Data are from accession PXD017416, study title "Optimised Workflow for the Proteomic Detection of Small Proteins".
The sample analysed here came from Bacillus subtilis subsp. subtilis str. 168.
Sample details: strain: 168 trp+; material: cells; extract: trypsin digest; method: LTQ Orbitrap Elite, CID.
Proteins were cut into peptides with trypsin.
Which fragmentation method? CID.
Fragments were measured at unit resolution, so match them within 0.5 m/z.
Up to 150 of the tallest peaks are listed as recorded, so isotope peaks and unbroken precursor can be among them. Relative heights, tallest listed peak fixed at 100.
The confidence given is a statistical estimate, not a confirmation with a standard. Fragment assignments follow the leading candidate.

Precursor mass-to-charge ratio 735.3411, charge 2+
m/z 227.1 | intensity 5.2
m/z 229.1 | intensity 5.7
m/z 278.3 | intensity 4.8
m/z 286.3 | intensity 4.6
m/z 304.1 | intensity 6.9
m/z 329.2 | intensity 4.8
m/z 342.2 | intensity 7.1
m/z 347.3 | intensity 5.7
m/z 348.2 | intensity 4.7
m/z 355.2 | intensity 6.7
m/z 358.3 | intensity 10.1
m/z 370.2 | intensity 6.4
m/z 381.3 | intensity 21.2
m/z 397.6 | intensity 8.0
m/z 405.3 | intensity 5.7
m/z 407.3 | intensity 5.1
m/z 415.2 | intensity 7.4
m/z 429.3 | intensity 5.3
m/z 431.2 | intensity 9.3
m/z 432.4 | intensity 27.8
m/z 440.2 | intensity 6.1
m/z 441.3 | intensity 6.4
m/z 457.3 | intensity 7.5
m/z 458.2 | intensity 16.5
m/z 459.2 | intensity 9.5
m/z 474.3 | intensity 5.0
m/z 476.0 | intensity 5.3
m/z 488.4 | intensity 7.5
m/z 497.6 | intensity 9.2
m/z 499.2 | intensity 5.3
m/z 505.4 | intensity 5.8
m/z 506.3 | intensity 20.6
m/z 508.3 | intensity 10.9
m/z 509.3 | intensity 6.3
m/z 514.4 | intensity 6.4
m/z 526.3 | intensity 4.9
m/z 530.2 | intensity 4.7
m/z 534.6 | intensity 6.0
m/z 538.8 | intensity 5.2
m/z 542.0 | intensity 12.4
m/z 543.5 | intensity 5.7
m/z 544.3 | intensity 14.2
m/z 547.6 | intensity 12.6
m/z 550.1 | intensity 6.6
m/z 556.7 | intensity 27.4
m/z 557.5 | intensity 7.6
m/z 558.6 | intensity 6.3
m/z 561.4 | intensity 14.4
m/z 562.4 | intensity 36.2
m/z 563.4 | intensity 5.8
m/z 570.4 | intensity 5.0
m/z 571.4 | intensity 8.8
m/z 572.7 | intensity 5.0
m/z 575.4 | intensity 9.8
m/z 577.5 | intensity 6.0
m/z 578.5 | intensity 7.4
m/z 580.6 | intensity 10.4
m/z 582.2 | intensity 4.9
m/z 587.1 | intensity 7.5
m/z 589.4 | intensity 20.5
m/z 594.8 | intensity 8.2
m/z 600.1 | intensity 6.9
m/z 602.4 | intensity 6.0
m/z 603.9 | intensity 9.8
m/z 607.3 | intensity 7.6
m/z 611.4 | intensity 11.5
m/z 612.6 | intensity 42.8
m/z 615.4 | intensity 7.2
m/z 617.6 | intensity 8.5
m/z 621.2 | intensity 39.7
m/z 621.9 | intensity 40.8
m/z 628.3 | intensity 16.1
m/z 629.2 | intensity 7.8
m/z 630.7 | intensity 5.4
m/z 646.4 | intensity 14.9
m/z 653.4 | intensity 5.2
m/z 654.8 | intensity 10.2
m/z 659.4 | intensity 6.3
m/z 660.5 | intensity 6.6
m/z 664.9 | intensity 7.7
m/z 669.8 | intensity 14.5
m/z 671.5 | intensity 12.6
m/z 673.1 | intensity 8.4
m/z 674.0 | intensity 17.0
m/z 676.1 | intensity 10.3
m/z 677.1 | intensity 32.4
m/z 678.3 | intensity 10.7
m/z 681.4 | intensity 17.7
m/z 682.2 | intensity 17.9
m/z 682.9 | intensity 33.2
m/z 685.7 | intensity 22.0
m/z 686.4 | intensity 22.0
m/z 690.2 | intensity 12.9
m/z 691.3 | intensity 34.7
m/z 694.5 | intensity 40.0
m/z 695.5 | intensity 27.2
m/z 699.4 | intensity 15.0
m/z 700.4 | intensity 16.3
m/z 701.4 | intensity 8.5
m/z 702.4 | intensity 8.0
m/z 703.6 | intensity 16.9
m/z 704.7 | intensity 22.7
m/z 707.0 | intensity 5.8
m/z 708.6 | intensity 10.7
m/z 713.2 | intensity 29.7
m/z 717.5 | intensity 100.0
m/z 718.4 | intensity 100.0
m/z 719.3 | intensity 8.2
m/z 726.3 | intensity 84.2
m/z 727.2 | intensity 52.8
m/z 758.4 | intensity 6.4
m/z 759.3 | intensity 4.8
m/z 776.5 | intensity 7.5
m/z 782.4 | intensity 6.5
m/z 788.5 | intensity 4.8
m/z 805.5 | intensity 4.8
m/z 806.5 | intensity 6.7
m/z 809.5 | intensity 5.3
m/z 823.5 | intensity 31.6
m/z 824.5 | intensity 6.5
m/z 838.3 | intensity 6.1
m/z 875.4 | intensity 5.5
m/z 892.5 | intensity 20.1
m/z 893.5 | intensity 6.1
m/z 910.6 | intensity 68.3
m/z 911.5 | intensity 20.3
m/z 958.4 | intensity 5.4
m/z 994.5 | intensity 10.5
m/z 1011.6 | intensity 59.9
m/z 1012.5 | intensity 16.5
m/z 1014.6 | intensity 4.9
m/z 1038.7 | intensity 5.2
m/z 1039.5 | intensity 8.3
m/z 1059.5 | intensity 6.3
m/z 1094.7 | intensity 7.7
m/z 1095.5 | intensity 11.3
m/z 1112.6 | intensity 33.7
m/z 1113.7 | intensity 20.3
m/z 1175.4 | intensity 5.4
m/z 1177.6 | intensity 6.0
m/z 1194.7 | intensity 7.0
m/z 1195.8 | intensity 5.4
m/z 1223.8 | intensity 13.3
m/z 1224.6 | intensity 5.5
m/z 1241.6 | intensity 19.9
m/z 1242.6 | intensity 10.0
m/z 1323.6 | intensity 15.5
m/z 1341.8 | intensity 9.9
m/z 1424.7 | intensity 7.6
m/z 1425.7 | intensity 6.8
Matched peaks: 358.3: b3, 432.4: y3, 441.3: b4-18, 506.3: y8^2, 694.5: y5, 726.3: p-18^2, 758.4: b7-18, 776.5: b7, 805.5: y6-18, 806.5: y6-17, 823.5: y6, 824.5: y6+i, 892.5: y7-18, 910.6: y7, 911.5: y7+i, 994.5: y8-17, 1011.6: y8, 1012.5: y8+i, 1112.6: y9, 1113.7: y9+i, 1177.6: b10-17, 1194.7: b10, 1195.8: b10+i, 1241.6: y10, 1242.6: y10+i, 1323.6: b11
Assignment: VEETTSEFDREK (confidence 99%)
PTMs: none | Formula: C61H96N16O26 | Explained intensity: 26% | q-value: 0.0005 | Species: Bacillus subtilis | Measured neutral mass: 1468.668 Da | Specificity: one end was not made by the enzyme | Order not shown by the fragments: V1-E2, F8-D9